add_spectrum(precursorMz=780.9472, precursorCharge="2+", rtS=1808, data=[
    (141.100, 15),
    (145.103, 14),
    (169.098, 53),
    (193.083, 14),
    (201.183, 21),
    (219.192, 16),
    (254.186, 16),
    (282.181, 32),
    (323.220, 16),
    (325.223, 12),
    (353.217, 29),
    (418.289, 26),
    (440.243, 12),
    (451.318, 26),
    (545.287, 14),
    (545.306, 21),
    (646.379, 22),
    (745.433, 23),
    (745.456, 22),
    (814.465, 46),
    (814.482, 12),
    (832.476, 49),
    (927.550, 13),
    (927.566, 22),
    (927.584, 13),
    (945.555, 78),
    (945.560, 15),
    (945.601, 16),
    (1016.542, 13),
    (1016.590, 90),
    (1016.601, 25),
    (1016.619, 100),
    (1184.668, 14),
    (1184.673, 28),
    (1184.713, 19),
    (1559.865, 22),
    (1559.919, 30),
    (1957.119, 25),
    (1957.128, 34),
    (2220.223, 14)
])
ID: [iTRAQ8plex]-LNNVSLAPAIASS [very high, 99%]
Formula: C61[13C]7H117N18[15N]O22
Calculated monoisotopic mass: 1559.8826 Da
Cleavages seen: 8 of 12
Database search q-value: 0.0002
Residues the ladder does not order: P8-A9, I10-A11
Peak assignments:
y2 193.083
y6 545.287
b1 418.289
b3 646.379
b4 745.456
b5 832.476
b6 945.560
b7 1016.601
b9 1184.713
b5-H2O 814.465
b6-H2O 927.550
int(LAP) 282.181
int(LAPA) 353.217

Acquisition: Organism(s): Arachis hypogaea. Experimental condition: run type: fraction series; material: shell; extract: high-pH reversed-phase peptide fraction; itraq channels: mixed treatment conditions. The digestion used trypsin. Data were collected on TripleTOF 5600.